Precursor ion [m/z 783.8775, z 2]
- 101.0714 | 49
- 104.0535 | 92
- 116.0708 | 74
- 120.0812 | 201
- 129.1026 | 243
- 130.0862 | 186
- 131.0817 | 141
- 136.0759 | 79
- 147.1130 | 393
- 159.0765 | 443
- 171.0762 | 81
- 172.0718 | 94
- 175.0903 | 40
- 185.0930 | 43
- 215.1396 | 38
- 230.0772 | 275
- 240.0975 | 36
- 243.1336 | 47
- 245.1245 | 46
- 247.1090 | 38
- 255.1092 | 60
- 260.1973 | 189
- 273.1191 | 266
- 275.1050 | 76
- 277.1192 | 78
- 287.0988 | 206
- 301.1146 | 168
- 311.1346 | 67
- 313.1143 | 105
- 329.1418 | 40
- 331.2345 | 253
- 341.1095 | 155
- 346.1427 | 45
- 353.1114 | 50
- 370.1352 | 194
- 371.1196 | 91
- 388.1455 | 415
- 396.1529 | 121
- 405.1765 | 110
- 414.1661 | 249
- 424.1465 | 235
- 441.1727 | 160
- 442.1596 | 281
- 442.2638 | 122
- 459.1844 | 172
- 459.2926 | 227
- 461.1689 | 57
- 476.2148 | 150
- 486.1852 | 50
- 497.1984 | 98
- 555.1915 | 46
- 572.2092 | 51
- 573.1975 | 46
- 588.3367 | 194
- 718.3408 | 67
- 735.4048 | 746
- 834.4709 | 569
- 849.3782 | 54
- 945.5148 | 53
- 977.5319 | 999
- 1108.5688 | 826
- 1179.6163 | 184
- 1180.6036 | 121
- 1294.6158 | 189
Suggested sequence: TGNDAME[Methyl]VFEQALK 0.90
Elemental formula: C67H107N17O24S
Calculated monoisotopic mass: 1565.7396 Da
Mass error: +0.6 ppm
Bond coverage: 12 of 13
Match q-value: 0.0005
Source protein: Small ribosomal subunit protein uS7 (rpsG, P21469)
Species: Bacillus subtilis
Order not shown by the fragments: T1-G2
Labelled peaks:
- 101.0714: imm. Q
- 104.0535: imm. M
- 120.0812: imm. F
- 129.1026: y1-H2O+
- 130.0862: y1-NH3+
- 131.0817: a2+
- 147.1130: y1+
- 159.0765: b2+
- 172.0718: GN internal
- 215.1396: E[Methyl]V-CO internal
- 230.0772: ND internal
- 243.1336: E[Methyl]V internal
- 245.1245: a3+
- 247.1090: ME[Methyl]-CO internal
- 255.1092: b3-H2O+
- 260.1973: y2+
- 273.1191: b3+
- 275.1050: ME[Methyl] internal
- 277.1192: FE internal
- 287.0988: GND internal
- 301.1146: NDA internal
- 331.2345: y3+
- 346.1427: AME[Methyl] internal
- 370.1352: b4-H2O+
- 371.1196: b4-NH3+
- 388.1455: b4+
- 405.1765: FEQ internal
- 441.1727: b5-H2O+
- 442.1596: b5-NH3+
- 442.2638: y4-NH3+
- 459.1844: b5+
- 459.2926: y4+
- 461.1689: DAME[Methyl] internal
- 476.2148: FEQA internal
- 572.2092: b6-H2O+
- 573.1975: b6-NH3+
- 588.3367: y5+
- 735.4048: y6+
- 834.4709: y7+
- 977.5319: y8+
- 1108.5688: y9+
- 1179.6163: y10+

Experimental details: Sample source (organism): Bacillus subtilis subsp. subtilis str. 168. Sample conditions: strain: 168. The digesting enzyme was trypsin. The mass spectrometer used for acquisition was Q Exactive.